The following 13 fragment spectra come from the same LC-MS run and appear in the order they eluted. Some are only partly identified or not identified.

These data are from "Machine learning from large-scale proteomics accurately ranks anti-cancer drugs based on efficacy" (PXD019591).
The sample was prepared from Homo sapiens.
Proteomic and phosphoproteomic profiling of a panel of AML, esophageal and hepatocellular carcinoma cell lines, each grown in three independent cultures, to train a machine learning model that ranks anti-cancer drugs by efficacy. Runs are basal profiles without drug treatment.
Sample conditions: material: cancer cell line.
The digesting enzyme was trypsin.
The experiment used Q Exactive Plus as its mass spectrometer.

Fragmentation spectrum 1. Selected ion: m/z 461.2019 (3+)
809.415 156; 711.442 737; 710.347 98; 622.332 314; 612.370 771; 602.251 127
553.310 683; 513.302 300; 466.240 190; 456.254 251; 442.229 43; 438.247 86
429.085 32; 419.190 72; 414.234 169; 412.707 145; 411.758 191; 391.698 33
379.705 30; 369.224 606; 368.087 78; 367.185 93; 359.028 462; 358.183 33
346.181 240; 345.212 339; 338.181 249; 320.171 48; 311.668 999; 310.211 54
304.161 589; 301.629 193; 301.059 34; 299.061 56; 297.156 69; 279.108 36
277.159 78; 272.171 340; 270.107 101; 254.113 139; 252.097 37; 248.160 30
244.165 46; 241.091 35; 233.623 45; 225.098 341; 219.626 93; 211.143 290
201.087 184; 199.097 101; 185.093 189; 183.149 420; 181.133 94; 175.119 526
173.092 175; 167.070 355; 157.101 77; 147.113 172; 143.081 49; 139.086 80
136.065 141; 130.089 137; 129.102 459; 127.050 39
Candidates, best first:
  AKSPT(ph)PS(ph)PSPPR, 50%
  AKS(ph)PTPS(ph)PSPPR, 45%
The fragments leave the site open.
Fragment assignments (top candidate):
| m/z | ion |
|---|---|
| 175.119 | y(1) |
| 272.171 | y(2) |
| 369.224 | y(3) |
| 456.254 | y(4) |
| 553.310 | y(5) |
| 277.159 | y(5)^2 |
| 438.247 | y(4)-H2O |
| 219.626 | y(4)-H2O^2 |
| 622.332 | y(6)-H3PO4 |
| 311.668 | y(6)-H3PO4^2 |

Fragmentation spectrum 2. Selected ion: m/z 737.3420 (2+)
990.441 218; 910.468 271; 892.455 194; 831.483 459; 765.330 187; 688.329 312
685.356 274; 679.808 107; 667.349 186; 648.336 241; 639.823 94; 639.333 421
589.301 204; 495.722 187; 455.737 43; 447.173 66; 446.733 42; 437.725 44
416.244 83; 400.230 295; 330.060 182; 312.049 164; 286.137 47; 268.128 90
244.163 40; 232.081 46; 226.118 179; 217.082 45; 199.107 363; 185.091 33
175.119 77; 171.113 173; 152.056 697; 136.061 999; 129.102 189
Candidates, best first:
  TPSPTPQPTS(ph)PQR, 90%
  TPSPTPQPT(ph)SPQR, 5%
The fragments leave the site open.
Theoretical neutral mass: 1472.6661 Da
Precursor mass error: +2.3 ppm
Fragment assignments (top candidate):
| m/z | ion |
|---|---|
| 175.119 | y(1) |
| 400.230 | y(3) |
| 765.330 | y(6) |
| 990.441 | y(8) |
| 495.722 | y(8)^2 |
| 199.107 | b(2) |
| 286.137 | b(3) |
| 667.349 | y(6)-H3PO4 |
| 892.455 | y(8)-H3PO4 |
| 446.733 | y(8)-H3PO4^2 |
| 589.301 | y(11)-H3PO4^2 |
| 268.128 | b(3)-H2O |
| 171.113 | a(2) |

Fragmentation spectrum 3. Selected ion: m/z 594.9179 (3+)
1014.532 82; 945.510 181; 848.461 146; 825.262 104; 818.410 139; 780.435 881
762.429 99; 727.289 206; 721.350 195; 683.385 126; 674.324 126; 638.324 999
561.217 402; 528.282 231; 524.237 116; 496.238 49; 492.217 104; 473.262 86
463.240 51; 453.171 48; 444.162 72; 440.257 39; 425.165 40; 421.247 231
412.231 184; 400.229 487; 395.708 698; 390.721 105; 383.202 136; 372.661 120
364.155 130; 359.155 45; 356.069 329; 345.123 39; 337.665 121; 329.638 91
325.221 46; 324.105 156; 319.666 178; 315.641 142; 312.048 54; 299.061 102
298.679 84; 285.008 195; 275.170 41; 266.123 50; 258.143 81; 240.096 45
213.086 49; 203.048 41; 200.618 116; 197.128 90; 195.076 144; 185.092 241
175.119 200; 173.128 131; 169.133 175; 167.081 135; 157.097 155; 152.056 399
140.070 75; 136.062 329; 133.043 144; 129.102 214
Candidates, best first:
  RS(ph)PAS(ph)PSC(cam)PSPVPQR, 98%
Theoretical neutral mass: 1781.7321 Da
Precursor mass error: -0.1 ppm
Fragment assignments:
| m/z | ion |
|---|---|
| 175.119 | y(1) |
| 400.229 | y(3) |
| 200.618 | y(3)^2 |
| 298.679 | y(5)^2 |
| 683.385 | y(6) |
| 780.435 | y(7) |
| 390.721 | y(7)^2 |
| 324.105 | b(2) |
| 383.202 | y(3)-NH3 |
| 762.429 | y(7)-H2O |
| 561.217 | b(5)-H3PO4 |
| 329.638 | b(6)-H3PO4^2 |
| 825.262 | b(7)-H2O |
| 453.171 | b(8)-H3PO4^2 |
| 345.123 | int PSC(cam) |
| 133.043 | immonium C(cam) |

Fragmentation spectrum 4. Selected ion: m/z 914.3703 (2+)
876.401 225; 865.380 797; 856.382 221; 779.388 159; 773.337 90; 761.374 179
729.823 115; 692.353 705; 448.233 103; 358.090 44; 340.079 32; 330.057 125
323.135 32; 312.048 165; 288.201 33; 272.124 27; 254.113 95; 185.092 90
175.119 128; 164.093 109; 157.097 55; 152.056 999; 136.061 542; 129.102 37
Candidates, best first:
  SPSSQETHDS(ph)PFC(cam)LR, 95%
Theoretical neutral mass: 1826.7295 Da
Precursor mass error: -1.9 ppm
Fragment assignments:
| m/z | ion |
|---|---|
| 175.119 | y(1) |
| 288.201 | y(2) |
| 448.233 | y(3) |
| 692.353 | y(5) |
| 185.092 | b(2) |
| 272.124 | b(3) |
| 761.374 | y(6)-H3PO4 |
| 876.401 | y(7)-H3PO4 |
| 729.823 | y(12)-H3PO4^2 |
| 773.337 | y(13)-H3PO4^2 |
| 254.113 | b(3)-H2O |
| 157.097 | a(2) |
| 865.380 | parent-H3PO4^2 |

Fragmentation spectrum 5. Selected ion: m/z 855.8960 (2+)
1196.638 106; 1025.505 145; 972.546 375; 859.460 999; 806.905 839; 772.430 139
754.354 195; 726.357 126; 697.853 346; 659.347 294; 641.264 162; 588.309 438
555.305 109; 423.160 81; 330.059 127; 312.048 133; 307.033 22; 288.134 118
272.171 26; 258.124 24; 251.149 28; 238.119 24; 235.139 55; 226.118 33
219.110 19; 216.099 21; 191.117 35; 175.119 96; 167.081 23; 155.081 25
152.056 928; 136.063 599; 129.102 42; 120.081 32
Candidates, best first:
  AFS(ph)ESHISLAPQSTR, 95%
Theoretical neutral mass: 1709.7774 Da
Precursor mass error: +0.0 ppm
Fragment assignments:
| m/z | ion |
|---|---|
| 175.119 | y(1) |
| 588.309 | y(5) |
| 659.347 | y(6) |
| 772.430 | y(7) |
| 859.460 | y(8) |
| 972.546 | y(9) |
| 555.305 | y(10)^2 |
| 1196.638 | y(11) |
| 219.110 | b(2) |
| 697.853 | y(13)-H3PO4^2 |
| 288.134 | b(3)-H3PO4 |
| 641.264 | b(6)-H3PO4 |
| 754.354 | b(7)-H3PO4 |
| 1025.505 | b(10)-H3PO4 |
| 191.117 | a(2) |
| 806.905 | parent-H3PO4^2 |
| 216.099 | int QS |
| 226.118 | int PQ |
| 251.149 | int HI |
| 120.081 | immonium F |

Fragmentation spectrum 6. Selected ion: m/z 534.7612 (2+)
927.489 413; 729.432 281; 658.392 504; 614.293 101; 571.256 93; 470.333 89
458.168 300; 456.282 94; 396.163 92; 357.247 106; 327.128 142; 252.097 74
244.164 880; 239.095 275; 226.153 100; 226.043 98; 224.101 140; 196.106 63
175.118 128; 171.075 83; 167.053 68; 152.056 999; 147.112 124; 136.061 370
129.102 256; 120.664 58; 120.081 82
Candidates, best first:
  AS(ph)TAGMILPK, 85%
  AST(ph)AGMILPK, 10%
The fragments leave the site open.
Theoretical neutral mass: 1067.5086 Da
Precursor mass error: -0.7 ppm
Fragment assignments (top candidate):
| m/z | ion |
|---|---|
| 147.112 | y(1) |
| 244.164 | y(2) |
| 357.247 | y(3) |
| 470.333 | y(4) |
| 658.392 | y(6) |
| 729.432 | y(7) |
| 129.102 | y(1)-H2O |
| 226.153 | y(2)-H2O |
| 614.293 | b(7)-H3PO4 |

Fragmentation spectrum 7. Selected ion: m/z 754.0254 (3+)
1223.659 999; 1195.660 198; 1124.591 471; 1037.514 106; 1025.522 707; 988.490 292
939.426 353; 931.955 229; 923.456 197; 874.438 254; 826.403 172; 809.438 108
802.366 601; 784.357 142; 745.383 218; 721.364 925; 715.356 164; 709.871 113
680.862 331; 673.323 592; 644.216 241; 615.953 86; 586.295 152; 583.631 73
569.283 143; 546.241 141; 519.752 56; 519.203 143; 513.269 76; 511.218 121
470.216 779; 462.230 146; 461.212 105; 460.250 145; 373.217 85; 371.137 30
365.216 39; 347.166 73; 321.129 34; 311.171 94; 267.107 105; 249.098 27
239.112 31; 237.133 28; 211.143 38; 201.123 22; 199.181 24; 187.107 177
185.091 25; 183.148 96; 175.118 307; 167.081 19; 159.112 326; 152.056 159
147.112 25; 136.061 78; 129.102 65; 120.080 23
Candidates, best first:
  SVIDLRPEDVVHESGS(ph)LGDR, 95%
  SVIDLRPEDVVHES(ph)GSLGDR, 5%
The fragments leave the site open.
Theoretical neutral mass: 2259.0533 Da
Precursor mass error: +0.5 ppm
Fragment assignments (top candidate):
| m/z | ion |
|---|---|
| 175.118 | y(1) |
| 347.166 | y(3) |
| 460.250 | y(4) |
| 519.203 | y(9)^2 |
| 187.107 | b(2) |
| 1025.522 | b(9) |
| 513.269 | b(9)^2 |
| 1124.591 | b(10) |
| 1223.659 | b(11) |
| 680.862 | b(12)^2 |
| 745.383 | b(13)^2 |
| 586.295 | y(6)-H3PO4 |
| 673.323 | y(7)-H3PO4 |
| 802.366 | y(8)-H3PO4 |
| 939.426 | y(9)-H3PO4 |
| 470.216 | y(9)-H3PO4^2 |
| 519.752 | y(10)-H3PO4^2 |
| 569.283 | y(11)-H3PO4^2 |
| 874.438 | y(16)-H3PO4^2 |
| 931.955 | y(17)-H3PO4^2 |
| 988.490 | y(18)-H3PO4^2 |
| 159.112 | a(2) |
| 1195.660 | a(11) |
| 721.364 | parent-H3PO4^3 |
| 237.133 | int VH |
| 239.112 | int HE-CO |
| 249.098 | int HE-H2O |
| 267.107 | int HE |

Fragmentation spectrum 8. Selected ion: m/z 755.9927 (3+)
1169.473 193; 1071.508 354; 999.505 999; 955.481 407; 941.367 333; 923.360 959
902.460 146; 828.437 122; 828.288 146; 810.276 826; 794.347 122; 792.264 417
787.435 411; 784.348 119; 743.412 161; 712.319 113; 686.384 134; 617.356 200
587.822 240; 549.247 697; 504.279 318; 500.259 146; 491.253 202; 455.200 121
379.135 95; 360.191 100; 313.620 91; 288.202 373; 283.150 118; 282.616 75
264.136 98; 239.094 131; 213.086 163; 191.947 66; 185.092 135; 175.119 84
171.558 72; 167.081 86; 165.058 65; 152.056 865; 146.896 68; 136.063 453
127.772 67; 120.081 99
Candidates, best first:
  RGS(ph)GDTSSLIDPDTS(ph)LSELR, 90%
Theoretical neutral mass: 2264.9563 Da
Precursor mass error: -0.0 ppm
Fragment assignments:
| m/z | ion |
|---|---|
| 175.119 | y(1) |
| 288.202 | y(2) |
| 504.279 | y(4) |
| 617.356 | y(5) |
| 784.348 | y(6) |
| 549.247 | y(9)^2 |
| 828.288 | b(8) |
| 941.367 | b(9) |
| 1169.473 | b(11) |
| 686.384 | y(6)-H3PO4 |
| 787.435 | y(7)-H3PO4 |
| 902.460 | y(8)-H3PO4 |
| 999.505 | y(9)-H3PO4 |
| 500.259 | y(9)-H3PO4^2 |
| 283.150 | b(3)-H3PO4 |
| 455.200 | b(5)-H3PO4 |
| 810.276 | b(8)-H2O |
| 923.360 | b(9)-H2O |
| 1071.508 | b(11)-H3PO4 |
| 185.092 | int DP-CO |
| 213.086 | int DP |

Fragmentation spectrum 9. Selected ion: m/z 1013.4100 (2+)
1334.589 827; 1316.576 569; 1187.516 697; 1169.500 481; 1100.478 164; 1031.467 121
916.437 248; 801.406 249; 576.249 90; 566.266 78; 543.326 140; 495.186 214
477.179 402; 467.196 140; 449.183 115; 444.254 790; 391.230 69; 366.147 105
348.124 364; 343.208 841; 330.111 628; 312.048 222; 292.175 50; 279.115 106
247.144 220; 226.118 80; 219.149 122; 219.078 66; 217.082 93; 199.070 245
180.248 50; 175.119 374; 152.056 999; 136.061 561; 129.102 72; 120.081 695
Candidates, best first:
  ESMFVFSS(ph)DDEEVTPAR, 85%
  ESMFVFS(ph)SDDEEVTPAR, 10%
The fragments leave the site open.
Theoretical neutral mass: 2024.8075 Da
Precursor mass error: -1.0 ppm
Fragment assignments (top candidate):
| m/z | ion |
|---|---|
| 175.119 | y(1) |
| 343.208 | y(3) |
| 444.254 | y(4) |
| 543.326 | y(5) |
| 801.406 | y(7) |
| 916.437 | y(8) |
| 1031.467 | y(9) |
| 217.082 | b(2) |
| 348.124 | b(3) |
| 495.186 | b(4) |
| 1100.478 | y(10)-H3PO4 |
| 1187.516 | y(11)-H3PO4 |
| 1334.589 | y(12)-H3PO4 |
| 199.070 | b(2)-H2O |
| 330.111 | b(3)-H2O |
| 477.179 | b(4)-H2O |
| 576.249 | b(5)-H2O |
| 467.196 | a(4) |
| 219.078 | int SM |
| 219.149 | int FV-CO |
| 247.144 | int FV |
| 279.115 | int MF |
| 366.147 | int SMF |
| 120.081 | immonium F |

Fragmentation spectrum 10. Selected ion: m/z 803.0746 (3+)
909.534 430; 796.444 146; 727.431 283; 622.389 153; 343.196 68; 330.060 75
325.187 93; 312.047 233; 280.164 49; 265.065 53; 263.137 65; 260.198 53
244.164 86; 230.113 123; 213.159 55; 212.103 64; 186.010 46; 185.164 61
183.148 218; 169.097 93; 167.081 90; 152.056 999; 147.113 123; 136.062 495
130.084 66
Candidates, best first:
  QTLPISGSQTGSSGVIS(ph)PQELLK, 90%
Theoretical neutral mass: 2406.2043 Da
Precursor mass error: -1.0 ppm
Fragment assignments:
| m/z | ion |
|---|---|
| 147.113 | y(1) |
| 260.198 | y(2) |
| 727.431 | y(6) |
| 230.113 | b(2) |
| 343.196 | b(3) |
| 130.084 | y(1)-NH3 |
| 909.534 | y(8)-H3PO4 |
| 212.103 | b(2)-H2O |
| 325.187 | b(3)-H2O |

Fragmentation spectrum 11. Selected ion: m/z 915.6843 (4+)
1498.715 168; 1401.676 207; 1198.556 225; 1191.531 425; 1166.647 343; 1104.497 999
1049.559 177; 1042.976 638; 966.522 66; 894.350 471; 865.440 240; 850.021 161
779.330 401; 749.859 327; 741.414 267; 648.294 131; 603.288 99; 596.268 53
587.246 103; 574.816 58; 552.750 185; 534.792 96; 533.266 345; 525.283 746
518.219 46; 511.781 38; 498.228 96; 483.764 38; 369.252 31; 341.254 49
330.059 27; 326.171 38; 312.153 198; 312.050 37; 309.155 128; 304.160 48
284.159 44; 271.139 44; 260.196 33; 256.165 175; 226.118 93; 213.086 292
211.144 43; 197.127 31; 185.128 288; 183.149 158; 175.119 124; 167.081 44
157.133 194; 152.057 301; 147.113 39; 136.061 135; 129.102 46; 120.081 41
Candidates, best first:
  LAALKDEPQTVPDVPSFGES(ph)PPLSPIDMDTQER, 70%
  LAALKDEPQTVPDVPS(ph)FGESPPLSPIDMDTQER, 25%
The fragments leave the site open.
Fragment assignments (top candidate):
| m/z | ion |
|---|---|
| 175.119 | y(1) |
| 304.160 | y(2) |
| 533.266 | y(4) |
| 648.294 | y(5) |
| 779.330 | y(6) |
| 894.350 | y(7) |
| 1104.497 | y(9) |
| 552.750 | y(9)^2 |
| 1191.531 | y(10) |
| 596.268 | y(10)^2 |
| 1401.676 | y(12) |
| 1498.715 | y(13) |
| 749.859 | y(13)^2 |
| 185.128 | b(2) |
| 256.165 | b(3) |
| 369.252 | b(4) |
| 741.414 | b(7) |
| 966.522 | b(9) |
| 483.764 | b(9)^2 |
| 1166.647 | b(11) |
| 1042.976 | y(19)-H3PO4^2 |
| 1198.556 | y(22)-H3PO4^2 |
| 1049.559 | b(10)-H2O |
| 525.283 | b(10)-H2O^2 |
| 574.816 | b(11)-H2O^2 |
| 157.133 | a(2) |
| 341.254 | a(4) |
| 183.149 | int PL-CO |
| 197.127 | int VP |
| 211.144 | int PL |
| 213.086 | int PD |
| 226.118 | int PQ |
| 284.159 | int VPS |
| 312.153 | int VPD |
| 326.171 | int PID |
| 518.219 | int PSFGE |
| 120.081 | immonium F |

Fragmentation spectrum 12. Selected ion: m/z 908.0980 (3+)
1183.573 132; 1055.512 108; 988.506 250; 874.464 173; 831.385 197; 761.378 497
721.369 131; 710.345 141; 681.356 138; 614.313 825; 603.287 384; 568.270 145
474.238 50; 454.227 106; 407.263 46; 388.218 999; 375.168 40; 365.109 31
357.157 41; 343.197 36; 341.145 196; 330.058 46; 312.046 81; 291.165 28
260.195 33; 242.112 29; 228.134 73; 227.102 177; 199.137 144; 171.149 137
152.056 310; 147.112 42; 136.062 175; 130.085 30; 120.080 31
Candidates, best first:
  VVGSMPTAGSAGS(ph)VPENLNLFPEPGSK, 45%
  VVGSMPTAGS(ph)AGSVPENLNLFPEPGSK, 25%
  VVGSMPT(ph)AGSAGSVPENLNLFPEPGSK, 20%
The fragments leave the site open.
Fragment assignments (top candidate):
| m/z | ion |
|---|---|
| 147.112 | y(1) |
| 291.165 | y(3) |
| 388.218 | y(4) |
| 614.313 | y(6) |
| 761.378 | y(7) |
| 874.464 | y(8) |
| 988.506 | y(9) |
| 721.369 | y(13)^2 |
| 343.197 | b(4) |
| 474.238 | b(5) |
| 130.085 | y(1)-NH3 |
| 1183.573 | b(14)-H3PO4 |
| 171.149 | a(2) |
| 227.102 | int PE |
| 228.134 | int NL |
| 242.112 | int PGS |
| 341.145 | int PEN |
| 375.168 | int VGSM |
| 454.227 | int PENL |
| 568.270 | int PENLN |
| 681.356 | int PENLNL |
| 120.080 | immonium F |

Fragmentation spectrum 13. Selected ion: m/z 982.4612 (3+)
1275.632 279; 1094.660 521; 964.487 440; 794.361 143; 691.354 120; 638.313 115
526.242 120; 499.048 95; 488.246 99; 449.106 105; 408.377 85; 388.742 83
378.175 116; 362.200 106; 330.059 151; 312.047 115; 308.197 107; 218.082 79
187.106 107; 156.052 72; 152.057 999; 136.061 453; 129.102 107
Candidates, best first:
  TPGESSAISMGIVSVSS(ph)PDVSSVSELTNK, 20%
  T(ph)PGESSAISMGIVSVSSPDVSSVSELTNK, 10%
  TPGESSAISMGIVSVS(ph)SPDVSSVSELTNK, 5%
  TPGES(ph)SAISMGIVSVSSPDVSSVSELTNK, 5%
The fragments leave the site open.
Fragment assignments (top candidate):
| m/z | ion |
|---|---|
| 362.200 | y(3) |
| 691.354 | y(6) |
| 964.487 | y(9) |
| 1275.632 | y(12) |
| 638.313 | y(12)^2 |
| 129.102 | y(1)-H2O |